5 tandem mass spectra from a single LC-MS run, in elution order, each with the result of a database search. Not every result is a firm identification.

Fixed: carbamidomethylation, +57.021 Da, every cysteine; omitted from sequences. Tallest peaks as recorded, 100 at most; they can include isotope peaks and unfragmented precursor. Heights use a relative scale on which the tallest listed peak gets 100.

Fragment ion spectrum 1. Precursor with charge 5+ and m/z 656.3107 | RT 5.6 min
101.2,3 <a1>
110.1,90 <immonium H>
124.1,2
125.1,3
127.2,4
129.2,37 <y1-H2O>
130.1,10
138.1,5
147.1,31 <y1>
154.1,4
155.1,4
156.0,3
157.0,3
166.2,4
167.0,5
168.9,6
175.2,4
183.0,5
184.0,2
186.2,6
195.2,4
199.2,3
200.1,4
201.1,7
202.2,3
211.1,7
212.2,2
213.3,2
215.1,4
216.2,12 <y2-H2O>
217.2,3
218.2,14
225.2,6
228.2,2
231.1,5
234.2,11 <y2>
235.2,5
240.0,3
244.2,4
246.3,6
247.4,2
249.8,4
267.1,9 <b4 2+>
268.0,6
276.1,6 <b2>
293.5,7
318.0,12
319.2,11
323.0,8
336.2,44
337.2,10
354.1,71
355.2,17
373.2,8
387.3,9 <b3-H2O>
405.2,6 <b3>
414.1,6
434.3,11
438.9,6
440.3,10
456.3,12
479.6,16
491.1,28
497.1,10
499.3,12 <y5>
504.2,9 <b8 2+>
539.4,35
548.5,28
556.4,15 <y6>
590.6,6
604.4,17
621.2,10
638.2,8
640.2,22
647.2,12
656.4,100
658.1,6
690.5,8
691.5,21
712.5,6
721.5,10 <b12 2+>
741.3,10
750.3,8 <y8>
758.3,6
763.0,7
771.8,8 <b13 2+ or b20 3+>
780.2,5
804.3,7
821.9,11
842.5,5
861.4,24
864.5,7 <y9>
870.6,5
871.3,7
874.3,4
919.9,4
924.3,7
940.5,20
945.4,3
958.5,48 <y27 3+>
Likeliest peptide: KFEQSHLHMSSETQANNELTTNGHGPPASK
Posterior probability: 95%
Modified residues: none; Theoretical neutral mass: 3276.5218 Da; Mass error: -1.4 ppm; Share of listed intensity explained: 28%; Bond coverage: 11 of 29

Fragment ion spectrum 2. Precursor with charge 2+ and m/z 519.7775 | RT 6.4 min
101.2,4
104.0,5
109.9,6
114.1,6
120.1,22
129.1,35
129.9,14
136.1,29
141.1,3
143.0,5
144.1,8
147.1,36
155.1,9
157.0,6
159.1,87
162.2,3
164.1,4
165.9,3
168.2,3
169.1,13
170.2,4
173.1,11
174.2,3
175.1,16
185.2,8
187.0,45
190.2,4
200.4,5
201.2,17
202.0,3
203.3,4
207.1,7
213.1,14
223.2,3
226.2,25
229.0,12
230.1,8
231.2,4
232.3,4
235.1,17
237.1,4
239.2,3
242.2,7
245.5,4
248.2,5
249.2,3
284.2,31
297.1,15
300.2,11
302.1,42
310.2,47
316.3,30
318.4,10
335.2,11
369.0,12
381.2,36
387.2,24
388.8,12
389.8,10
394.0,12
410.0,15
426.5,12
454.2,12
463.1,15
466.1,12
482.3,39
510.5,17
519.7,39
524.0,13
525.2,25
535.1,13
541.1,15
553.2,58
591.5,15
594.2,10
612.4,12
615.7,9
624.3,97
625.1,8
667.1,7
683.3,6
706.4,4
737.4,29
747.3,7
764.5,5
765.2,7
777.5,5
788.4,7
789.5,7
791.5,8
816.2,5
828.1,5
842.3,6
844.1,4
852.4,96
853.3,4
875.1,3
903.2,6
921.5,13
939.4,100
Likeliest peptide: unassigned

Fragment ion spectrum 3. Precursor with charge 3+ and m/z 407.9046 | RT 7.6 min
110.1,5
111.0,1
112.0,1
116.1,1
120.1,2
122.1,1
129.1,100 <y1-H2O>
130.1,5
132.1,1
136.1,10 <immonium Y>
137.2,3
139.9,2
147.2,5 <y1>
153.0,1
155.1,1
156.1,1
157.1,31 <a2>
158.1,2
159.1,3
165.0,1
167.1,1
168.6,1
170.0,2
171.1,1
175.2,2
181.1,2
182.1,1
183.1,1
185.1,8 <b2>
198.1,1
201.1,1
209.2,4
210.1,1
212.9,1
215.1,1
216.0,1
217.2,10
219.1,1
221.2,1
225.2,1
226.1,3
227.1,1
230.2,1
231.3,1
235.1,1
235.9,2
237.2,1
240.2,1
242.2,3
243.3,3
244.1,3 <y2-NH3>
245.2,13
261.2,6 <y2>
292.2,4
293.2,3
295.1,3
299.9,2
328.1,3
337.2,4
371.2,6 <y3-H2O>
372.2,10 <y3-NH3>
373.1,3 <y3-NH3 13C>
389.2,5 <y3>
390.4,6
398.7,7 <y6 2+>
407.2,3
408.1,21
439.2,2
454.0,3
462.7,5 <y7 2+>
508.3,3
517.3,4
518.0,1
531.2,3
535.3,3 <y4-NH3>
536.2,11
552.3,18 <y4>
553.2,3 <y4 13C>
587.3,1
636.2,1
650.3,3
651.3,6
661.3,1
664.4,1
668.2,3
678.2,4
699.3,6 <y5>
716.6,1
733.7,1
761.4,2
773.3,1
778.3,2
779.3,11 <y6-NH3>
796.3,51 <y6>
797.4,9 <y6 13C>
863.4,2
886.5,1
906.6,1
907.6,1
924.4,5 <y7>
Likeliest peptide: LAIKPFYQNK
Posterior probability: 99%
Modified residues: none; Theoretical neutral mass: 1220.6917 Da; Mass error: +0.2 ppm; Share of listed intensity explained: 60%; Bond coverage: 8 of 9

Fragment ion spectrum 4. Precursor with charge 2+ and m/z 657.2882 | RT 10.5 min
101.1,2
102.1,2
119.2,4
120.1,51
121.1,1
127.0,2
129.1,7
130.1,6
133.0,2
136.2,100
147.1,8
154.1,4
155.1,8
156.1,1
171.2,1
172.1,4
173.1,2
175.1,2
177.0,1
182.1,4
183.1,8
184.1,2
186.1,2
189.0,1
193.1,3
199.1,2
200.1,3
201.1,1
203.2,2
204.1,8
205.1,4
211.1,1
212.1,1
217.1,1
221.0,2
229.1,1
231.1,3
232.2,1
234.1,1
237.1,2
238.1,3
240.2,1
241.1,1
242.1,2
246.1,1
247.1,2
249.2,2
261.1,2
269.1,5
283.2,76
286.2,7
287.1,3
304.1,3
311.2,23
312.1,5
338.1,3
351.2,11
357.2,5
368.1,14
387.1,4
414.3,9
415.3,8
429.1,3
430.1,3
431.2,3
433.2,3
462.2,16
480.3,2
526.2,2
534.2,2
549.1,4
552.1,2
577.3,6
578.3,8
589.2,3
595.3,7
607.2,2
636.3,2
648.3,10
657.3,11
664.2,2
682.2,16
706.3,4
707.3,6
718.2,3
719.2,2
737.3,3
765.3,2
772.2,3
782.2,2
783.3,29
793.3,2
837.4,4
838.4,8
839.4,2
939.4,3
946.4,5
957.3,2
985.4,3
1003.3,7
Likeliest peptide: unidentified

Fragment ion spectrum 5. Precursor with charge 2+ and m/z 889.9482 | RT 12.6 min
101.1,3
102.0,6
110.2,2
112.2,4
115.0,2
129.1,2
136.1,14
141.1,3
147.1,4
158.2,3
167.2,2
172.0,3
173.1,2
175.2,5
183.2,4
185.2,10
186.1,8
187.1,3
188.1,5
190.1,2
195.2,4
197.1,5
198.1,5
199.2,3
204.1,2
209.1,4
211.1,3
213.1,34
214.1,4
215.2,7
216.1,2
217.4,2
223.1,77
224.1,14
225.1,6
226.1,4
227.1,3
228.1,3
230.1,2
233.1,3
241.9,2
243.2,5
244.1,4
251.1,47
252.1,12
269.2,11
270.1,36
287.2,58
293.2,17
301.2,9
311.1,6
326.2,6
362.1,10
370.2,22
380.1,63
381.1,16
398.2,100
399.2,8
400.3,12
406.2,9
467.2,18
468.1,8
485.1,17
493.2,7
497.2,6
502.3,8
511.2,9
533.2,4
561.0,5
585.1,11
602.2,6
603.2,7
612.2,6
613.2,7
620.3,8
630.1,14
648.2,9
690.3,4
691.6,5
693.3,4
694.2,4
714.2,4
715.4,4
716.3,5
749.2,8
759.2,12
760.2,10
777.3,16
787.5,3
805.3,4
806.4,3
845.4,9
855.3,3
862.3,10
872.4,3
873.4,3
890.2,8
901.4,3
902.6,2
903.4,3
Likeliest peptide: unassigned

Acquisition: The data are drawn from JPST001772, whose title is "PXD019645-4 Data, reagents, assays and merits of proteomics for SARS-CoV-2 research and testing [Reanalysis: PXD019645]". Enzyme used for proteolysis: trypsin. Acquisition was done on Orbitrap Fusion Lumos. Fragment masses are of low resolution, good to about 0.5 m/z.